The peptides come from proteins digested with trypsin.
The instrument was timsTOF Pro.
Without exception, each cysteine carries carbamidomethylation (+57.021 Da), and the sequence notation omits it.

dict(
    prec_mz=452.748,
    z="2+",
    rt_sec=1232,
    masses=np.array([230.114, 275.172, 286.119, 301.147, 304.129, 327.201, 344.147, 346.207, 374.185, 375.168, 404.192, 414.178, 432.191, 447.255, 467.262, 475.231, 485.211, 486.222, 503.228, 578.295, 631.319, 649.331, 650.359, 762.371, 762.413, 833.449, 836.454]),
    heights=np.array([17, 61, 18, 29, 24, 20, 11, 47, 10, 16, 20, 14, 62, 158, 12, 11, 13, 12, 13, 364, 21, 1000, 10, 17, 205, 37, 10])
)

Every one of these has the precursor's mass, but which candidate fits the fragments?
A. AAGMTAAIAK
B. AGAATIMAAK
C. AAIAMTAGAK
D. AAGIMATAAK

AAIAMTAGAK, choice C. The b and y ion matches total 4 for A, 1 for B, 8 for C and 2 for D.

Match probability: 99%
Identified fragments: 230.114 = int TAG, 275.172 = y3, 286.119 = int AMT-H2O, 301.147 = int TAGA, 304.129 = int AMT, 327.201 = b4, 346.207 = y4, 375.168 = int AMTA, 447.255 = y5, 578.295 = y6, 631.319 = y7-H2O, 649.331 = y7, 762.413 = y8, 833.449 = y9